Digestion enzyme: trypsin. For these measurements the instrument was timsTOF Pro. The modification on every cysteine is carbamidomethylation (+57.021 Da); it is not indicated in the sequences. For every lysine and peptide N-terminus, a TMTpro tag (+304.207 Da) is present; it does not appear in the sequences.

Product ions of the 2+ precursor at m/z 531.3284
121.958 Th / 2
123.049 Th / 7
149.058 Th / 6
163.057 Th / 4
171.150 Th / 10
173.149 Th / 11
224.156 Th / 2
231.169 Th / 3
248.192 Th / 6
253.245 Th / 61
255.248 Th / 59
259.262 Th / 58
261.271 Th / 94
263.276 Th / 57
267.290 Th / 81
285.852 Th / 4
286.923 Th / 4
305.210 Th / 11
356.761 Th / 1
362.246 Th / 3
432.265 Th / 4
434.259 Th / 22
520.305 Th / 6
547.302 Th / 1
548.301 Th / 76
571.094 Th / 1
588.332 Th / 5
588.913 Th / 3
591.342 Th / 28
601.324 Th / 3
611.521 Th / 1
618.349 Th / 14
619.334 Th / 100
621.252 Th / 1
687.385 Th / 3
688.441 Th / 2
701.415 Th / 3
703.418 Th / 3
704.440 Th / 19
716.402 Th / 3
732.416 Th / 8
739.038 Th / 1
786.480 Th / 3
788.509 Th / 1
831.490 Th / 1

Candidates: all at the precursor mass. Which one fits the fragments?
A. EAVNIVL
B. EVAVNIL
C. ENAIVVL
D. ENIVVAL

Option C.

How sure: strong
Matched peaks:
619.334: b3+
548.301: b2+
591.342: a3+
434.259: b1+
732.416: b4+
520.305: a2+
601.324: b3-H2O+
231.169: y2+
831.490: b5+